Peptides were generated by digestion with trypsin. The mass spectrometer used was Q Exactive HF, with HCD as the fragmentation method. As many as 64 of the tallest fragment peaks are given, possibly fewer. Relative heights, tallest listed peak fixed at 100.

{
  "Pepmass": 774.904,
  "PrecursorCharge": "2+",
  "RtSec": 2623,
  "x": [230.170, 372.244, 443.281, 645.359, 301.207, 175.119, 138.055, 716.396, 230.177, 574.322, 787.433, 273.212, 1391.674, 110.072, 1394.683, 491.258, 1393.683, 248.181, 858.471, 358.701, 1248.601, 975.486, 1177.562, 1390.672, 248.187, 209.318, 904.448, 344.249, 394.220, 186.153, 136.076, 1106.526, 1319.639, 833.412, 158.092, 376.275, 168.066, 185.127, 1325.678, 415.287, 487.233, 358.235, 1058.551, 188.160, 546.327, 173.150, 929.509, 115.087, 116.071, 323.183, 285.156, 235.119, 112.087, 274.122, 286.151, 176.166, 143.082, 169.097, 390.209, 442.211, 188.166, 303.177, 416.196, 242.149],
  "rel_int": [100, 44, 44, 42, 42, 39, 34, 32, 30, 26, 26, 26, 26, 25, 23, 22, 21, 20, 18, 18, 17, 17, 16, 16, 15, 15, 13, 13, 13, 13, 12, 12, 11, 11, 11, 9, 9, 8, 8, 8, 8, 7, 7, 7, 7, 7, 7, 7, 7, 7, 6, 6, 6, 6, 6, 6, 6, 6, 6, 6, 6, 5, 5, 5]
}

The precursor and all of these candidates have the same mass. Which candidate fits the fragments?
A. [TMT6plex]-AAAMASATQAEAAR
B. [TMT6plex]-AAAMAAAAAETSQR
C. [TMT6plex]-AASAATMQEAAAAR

B

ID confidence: 0.99
Peak assignments:
| m/z | ion |
|---|---|
| 112.09 | imm. R-NH3 |
| 115.09 | int AA-CO |
| 143.08 | int AA |
| 158.09 | y1-NH3 |
| 175.12 | y1 |
| 230.17 | cleaved tag |
| 273.21 | a1 |
| 274.12 | int AAM |
| 285.16 | int AAAA |
| 286.15 | y2-NH3 |
| 301.21 | b1 |
| 303.18 | y2 |
| 344.25 | a2 |
| 372.24 | b2 |
| 390.21 | y3 |
| 415.29 | a3 |
| 443.28 | b3 |
| 491.26 | y4 |
| 546.33 | a4 |
| 574.32 | b4 |
| 645.36 | b5 |
| 716.40 | b6 |
| 787.43 | b7 |
| 833.41 | y8 |
| 858.47 | b8 |
| 904.45 | y9 |
| 929.51 | b9 |
| 975.49 | y10 |
| 1058.55 | b10 |
| 1106.53 | y11 |
| 1177.56 | y12 |
| 1248.60 | y13 |